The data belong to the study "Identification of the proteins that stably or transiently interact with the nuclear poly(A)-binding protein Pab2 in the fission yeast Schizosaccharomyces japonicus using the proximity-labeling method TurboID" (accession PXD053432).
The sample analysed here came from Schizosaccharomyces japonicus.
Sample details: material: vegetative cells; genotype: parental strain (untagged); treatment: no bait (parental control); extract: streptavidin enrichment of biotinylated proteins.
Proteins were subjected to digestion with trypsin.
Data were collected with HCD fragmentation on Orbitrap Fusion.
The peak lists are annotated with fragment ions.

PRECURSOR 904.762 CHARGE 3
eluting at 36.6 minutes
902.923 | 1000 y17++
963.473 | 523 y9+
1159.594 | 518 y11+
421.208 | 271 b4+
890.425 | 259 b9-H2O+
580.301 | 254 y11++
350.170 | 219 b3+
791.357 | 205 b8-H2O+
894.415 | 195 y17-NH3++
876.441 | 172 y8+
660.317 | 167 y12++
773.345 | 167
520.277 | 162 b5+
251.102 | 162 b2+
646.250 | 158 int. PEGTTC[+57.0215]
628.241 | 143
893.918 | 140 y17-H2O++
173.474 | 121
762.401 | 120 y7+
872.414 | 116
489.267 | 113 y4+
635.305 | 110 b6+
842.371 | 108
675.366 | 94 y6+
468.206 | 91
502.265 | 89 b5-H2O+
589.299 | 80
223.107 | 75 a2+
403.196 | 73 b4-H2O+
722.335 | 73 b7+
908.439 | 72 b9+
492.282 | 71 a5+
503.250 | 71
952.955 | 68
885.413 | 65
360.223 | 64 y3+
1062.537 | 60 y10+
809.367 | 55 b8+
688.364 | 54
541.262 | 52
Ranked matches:
1. SYVAVDSSVPEGTTC[+57.0215]PVSNSSVENVK - almost certain
Molecular formula: C113H182N30O45S
Monoisotopic mass: 2711.2596 Da
Explained intensity: 83%
Bonds covered: 17 of 25
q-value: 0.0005